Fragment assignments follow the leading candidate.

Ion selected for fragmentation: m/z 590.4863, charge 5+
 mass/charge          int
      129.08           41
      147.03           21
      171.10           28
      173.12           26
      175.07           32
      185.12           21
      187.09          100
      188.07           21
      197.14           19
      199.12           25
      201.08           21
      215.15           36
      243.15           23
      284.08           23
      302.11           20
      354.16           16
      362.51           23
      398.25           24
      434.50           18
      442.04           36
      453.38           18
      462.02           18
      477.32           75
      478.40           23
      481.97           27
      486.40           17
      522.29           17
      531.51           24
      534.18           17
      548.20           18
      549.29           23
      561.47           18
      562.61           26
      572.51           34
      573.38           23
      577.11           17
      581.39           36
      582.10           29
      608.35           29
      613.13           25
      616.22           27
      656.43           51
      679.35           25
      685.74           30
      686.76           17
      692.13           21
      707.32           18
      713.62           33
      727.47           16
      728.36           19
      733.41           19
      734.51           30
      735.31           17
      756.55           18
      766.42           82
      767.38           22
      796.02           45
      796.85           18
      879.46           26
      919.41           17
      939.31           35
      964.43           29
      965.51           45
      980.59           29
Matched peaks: b23+++ or y23-H2O+++ = 766.42, y14++ = 656.43, b9 = 965.51, y17++ = 796.02, y9++ = 442.04, y1 = 175.07, b6-H2O = 616.22, b2-NH3 = 199.12, y8++ = 398.25, y15++ = 692.13, y16++ = 727.47
Top candidate: QSSDSELM[Oxidation]AQQHHAASTGLASAAGPARPR
Assignment confidence: 99%
Close rivals: none
Elemental formula: C119H194N42O44S
Precursor mass error: -0.1 ppm
Matched intensity: 23%
Cleavages seen: 8 of 28
Precursor neutral mass: 2947.395 Da

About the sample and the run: Organism: Mus musculus. Sample conditions: material: endothelial cells. Mass spectrometer: Orbitrap Fusion Lumos. Fragment tolerance: 0.5 m/z.